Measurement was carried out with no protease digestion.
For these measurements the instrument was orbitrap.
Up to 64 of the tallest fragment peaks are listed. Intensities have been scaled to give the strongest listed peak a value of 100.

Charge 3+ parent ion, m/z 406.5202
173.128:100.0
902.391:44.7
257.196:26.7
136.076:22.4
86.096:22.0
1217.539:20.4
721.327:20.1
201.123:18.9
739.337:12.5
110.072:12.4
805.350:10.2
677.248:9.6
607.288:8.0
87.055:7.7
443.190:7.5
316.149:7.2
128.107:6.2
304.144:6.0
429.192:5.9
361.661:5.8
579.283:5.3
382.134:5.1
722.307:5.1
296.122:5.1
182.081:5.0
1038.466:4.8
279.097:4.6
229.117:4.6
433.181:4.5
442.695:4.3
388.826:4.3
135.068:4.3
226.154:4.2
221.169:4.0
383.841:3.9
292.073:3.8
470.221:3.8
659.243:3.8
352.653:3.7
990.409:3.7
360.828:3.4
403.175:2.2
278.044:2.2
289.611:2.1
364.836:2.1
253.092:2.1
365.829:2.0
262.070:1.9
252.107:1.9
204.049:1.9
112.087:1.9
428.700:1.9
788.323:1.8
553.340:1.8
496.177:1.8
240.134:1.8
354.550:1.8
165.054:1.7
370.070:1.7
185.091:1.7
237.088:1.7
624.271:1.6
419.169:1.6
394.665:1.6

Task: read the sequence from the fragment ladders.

At charge 3+, a precursor m/z of 406.5202 gives a neutral mass of 1216.539 Da.

y ladder as read from the C-terminus, with water plus a proton (19.018) as the base:
y1 182.081: +163.063 = Y
y2 296.122: +114.041 = N
y3 433.181: +137.059 = H
y5 677.248: +244.067 = a mass that would fit D + E
y6 805.350: +128.102 = K
y7 902.391: +97.041 = P
The gap from the last y ion to the whole peptide (MH+) is 315.16, which corresponds to a gap that this step does not resolve

b-ion ladder, read starting at the N-terminus, from a single proton (1.007):
b2 201.123: +200.116 = a mass that would fit L/I + S, or T + V
b3 316.149: +115.026 = D

Together the steps give (200.116 Da)DPK(244.067 Da)HNY, with each open stretch written as its mass.

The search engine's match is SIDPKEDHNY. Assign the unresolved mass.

200.116 = SI (calculated 200.116)
244.067 = ED (calculated 244.070)
Total: 1216.536 Da calculated, 1216.539 Da from the precursor.

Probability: 0.99
Fragment matches:
86.10: immonium L/I
87.06: immonium N
110.07: immonium H
136.08: immonium Y
173.13: a(2)
182.08: y(1)
201.12: b(2)
226.15: int PK
229.12: int ID
252.11: int HN
253.09: int DH
279.10: y(2)-17
296.12: y(2)
316.15: b(3)
382.13: int EDH
394.67: y(6)-17^2+
403.18: y(6)^2+
433.18: y(3)
442.70: y(7)-18^2+
443.19: y(7)-17^2+
470.22: int DPKE
496.18: int EDHN
659.24: y(5)-18
677.25: y(5)
721.33: int PKEDHN
788.32: y(6)-17
805.35: y(6)
902.39: y(7)
1217.54: parent